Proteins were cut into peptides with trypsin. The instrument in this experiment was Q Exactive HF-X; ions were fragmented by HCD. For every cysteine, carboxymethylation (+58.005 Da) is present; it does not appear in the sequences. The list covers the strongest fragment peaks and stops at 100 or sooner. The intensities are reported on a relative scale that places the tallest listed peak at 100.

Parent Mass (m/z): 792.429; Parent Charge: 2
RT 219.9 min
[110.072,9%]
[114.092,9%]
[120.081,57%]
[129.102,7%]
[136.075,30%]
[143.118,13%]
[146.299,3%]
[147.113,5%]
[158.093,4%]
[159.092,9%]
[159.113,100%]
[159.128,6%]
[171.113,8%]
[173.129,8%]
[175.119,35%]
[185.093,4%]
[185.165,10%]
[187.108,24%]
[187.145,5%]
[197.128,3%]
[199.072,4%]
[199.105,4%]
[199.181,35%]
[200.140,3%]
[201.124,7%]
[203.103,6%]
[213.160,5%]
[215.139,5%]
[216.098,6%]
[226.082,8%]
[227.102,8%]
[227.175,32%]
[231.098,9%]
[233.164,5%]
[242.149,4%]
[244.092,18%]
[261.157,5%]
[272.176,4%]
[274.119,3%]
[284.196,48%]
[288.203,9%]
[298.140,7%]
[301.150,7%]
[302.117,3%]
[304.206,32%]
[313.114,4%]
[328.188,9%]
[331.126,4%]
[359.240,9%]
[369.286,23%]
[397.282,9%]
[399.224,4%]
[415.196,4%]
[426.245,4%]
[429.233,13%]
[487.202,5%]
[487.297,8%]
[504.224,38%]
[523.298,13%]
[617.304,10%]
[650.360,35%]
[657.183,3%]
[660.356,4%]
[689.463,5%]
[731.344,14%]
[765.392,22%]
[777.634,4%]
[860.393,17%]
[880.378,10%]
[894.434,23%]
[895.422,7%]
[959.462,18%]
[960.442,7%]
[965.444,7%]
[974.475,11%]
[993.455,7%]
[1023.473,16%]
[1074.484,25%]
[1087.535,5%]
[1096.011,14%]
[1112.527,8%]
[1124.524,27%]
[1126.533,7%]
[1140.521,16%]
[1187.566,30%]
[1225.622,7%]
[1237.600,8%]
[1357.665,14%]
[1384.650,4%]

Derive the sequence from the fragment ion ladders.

In neutral form, the 2+ precursor at m/z 792.429 has a mass of 1582.843 Da.

From a start of water plus a proton (19.018), the y ions read from the C-terminal end:
y1 175.119: +156.101 = R
y? 504.224: +329.105 = an unassigned stretch
y? 617.304: +113.080 = L/I
y? 731.344: +114.040 = N
y? 860.393: +129.049 = E
y? 959.462: +99.069 = V
y? 1074.484: +115.022 = D
y? 1187.566: +113.082 = L/I
y? 1357.665: +170.099 = a gap that could be A + V, or G + L/I
Mass difference, last y ion to MH+: 226.19 = a mass that would fit L/I + L/I

b-ion ladder, read starting at the N-terminus, from a single proton (1.007):
b2 227.175: +226.168 = a mass that would fit L/I + L/I
b3 284.196: +57.021 = G
b4 397.282: +113.086 = L/I

Sequence with mass gaps: [226.168 Da]GLLDVENL[329.105 Da]R. I and L are not distinguished.

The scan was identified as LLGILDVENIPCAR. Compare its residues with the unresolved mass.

226.168 Da is LL, whose residues add up to 226.168.
329.105 Da is PC[+58.0055]A, whose residues add up to 329.105.
Whole peptide: calculated 1582.839 Da, measured 1582.843.

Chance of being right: 99%
Ion assignments: 175.12 -> y1, 504.22 -> y4, 617.30 -> y5, 731.34 -> y6, 860.39 -> y7, 959.46 -> y8, 1074.48 -> y9, 1187.57 -> y10, 1357.67 -> y12, 227.18 -> b2, 284.20 -> b3, 397.28 -> b4, 158.09 -> y1-17, 487.20 -> y4-17, 199.18 -> a2, 369.29 -> a4, 328.19 -> int. LDV, 399.22 -> int. GILD